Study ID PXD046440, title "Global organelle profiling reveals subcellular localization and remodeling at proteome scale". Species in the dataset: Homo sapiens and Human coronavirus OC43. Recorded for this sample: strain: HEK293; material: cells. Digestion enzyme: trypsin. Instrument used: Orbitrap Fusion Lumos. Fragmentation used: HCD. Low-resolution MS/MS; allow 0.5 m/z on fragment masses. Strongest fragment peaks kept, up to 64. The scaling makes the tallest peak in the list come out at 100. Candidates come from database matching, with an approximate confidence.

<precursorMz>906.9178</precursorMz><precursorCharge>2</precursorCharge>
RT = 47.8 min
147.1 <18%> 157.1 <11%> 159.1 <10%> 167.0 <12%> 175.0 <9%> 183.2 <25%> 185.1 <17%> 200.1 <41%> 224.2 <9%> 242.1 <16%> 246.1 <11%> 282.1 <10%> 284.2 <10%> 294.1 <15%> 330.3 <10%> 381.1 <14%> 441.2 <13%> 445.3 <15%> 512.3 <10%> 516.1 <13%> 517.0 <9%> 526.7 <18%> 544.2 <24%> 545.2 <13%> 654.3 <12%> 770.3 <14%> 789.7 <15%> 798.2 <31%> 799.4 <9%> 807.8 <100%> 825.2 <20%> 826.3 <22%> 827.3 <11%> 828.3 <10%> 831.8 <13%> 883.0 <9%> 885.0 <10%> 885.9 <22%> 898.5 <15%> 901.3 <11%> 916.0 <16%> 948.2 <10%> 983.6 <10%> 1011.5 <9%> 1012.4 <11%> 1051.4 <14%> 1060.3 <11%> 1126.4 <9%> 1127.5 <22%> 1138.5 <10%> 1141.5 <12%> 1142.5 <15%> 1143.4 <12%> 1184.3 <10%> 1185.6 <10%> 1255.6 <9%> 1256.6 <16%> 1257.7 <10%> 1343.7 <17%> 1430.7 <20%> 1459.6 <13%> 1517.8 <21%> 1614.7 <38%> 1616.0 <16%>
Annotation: y1 (147.1), y2 (294.1), y3 (441.2), y5 (654.3), y8 (1011.5), y9 (1126.4), y10 (1255.6), y14 2+ (807.8), b2 (200.1), y14-H2O 2+ (798.2), b2-NH3 (183.2), b11-H2O (1141.5), b11-NH3 (1142.5), b12-NH3 (1256.6), b11-NH3 iso1 (1143.4), b12-NH3 iso1 (1257.7)
Proposed peptide: AQPSSSEDELDNVFFK (very strong)
Modified residues: none
Formula: C79H117N19O30
Calculated mass: 1811.8214 Da
Matched intensity: 34%
Backbone bonds with an ion: 8 of 15
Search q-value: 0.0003
Protein match: Rho GTPase-activating protein 21 (ARHGAP21, Q5T5U3)
Measured neutral mass: 1811.821 Da